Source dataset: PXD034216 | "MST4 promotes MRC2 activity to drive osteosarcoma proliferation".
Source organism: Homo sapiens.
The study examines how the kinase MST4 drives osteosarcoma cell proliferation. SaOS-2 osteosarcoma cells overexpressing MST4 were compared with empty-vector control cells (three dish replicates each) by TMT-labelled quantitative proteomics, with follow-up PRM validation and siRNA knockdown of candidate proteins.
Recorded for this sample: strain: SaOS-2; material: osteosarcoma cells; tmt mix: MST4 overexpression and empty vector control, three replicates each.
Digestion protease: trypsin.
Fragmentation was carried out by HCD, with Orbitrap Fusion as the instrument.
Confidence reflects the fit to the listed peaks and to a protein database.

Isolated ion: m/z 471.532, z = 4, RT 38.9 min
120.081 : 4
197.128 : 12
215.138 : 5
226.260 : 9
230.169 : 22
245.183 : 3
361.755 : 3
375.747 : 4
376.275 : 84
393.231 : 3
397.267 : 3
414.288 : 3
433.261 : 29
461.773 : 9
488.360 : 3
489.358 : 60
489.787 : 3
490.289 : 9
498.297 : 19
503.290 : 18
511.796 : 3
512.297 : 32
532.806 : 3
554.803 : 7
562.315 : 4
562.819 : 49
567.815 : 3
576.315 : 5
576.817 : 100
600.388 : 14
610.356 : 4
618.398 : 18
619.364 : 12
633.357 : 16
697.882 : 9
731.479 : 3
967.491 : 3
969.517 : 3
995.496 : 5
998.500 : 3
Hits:
- [TMT6plex]-YK[TMT6plex]DGTELELK[TMT6plex]: almost certain
Modifications: a TMT 6/10/11-plex tag on the N-terminus, a TMT 6/10/11-plex tag on K2 and a TMT 6/10/11-plex tag on K10; Chemical formula: C77[13C]12H146N15[15N]3O25; Organism: Homo sapiens
Matched peaks: 376.275 = y(1) | 489.358 = y(2) | 245.183 = y(2)²⁺ | 618.398 = y(3) | 731.479 = y(4) | 393.231 = b(1) | 375.747 = b(2)²⁺ | 433.261 = b(3)²⁺ | 461.773 = b(4)²⁺ | 512.297 = b(5)²⁺ | 576.817 = b(6)²⁺ | 633.357 = b(7)²⁺ | 697.882 = b(8)²⁺ | 600.388 = y(3)-H2O | 503.290 = b(5)-H2O²⁺ | 567.815 = b(6)-H2O²⁺ | 230.169 = tag ion